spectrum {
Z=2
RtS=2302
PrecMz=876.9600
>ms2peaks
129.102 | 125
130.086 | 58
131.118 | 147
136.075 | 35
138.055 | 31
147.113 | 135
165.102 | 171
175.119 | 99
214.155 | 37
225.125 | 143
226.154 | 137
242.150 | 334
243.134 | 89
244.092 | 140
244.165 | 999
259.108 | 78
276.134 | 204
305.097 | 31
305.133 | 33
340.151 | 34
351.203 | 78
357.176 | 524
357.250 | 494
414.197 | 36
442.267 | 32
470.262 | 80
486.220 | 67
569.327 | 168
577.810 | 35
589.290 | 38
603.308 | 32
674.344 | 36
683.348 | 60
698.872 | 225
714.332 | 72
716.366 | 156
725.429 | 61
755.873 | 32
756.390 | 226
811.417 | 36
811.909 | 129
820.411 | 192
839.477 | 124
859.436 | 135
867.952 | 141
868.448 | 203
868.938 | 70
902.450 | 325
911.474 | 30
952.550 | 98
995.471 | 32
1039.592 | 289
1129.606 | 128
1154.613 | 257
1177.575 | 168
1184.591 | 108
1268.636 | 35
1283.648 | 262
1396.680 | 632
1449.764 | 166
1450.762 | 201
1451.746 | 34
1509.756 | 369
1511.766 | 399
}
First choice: IQDLEDSLNRPDLPK
How sure: 99%
Modifications: none; Molecular formula: C75H125N21O27; Precursor mass error: +0.0 ppm; Bond coverage: 13 of 14; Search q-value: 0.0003; Protein match: Titin (PSYICH_LOCUS13344, A0A9P0D1M7); Protein's organism: Psylliodes chrysocephalus; Observed mass: 1751.905 Da; Order taken from the database: P11-D12
Fragment assignments: y1-H2O 129.102, y1-NH3 130.086, y1 147.113, a2 214.155, b2-NH3 225.125, y2-H2O 226.154, b2 242.150, int(LE) 243.134, int(QD) 244.092, y2 244.165, b3-NH3 340.151, b3 357.176, y3 357.250, a4 442.267, b4 470.262, int(QDLE) 486.220, y5 569.327, y10 2+ 577.810, y12 2+ 698.872, b6 714.332, y6 725.429, y13 2+ 756.390, y14-H2O 2+ 811.417, y14-NH3 2+ 811.909, y14 2+ 820.411, y7 839.477, precursor-H2O 2+ 867.952, precursor-NH3 2+ 868.448, y8 952.550, y9 1039.592, y10 1154.613, b10 1184.591, y11 1283.648, b12 1396.680, b13 1509.756, y13 1511.766

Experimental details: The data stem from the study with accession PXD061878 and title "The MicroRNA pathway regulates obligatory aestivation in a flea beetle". Source organism: Psylliodes chrysocephalus. Recorded for this sample: material: whole body, adult females (pool of 4). The protease here was trypsin. Setup: Q Exactive, HCD.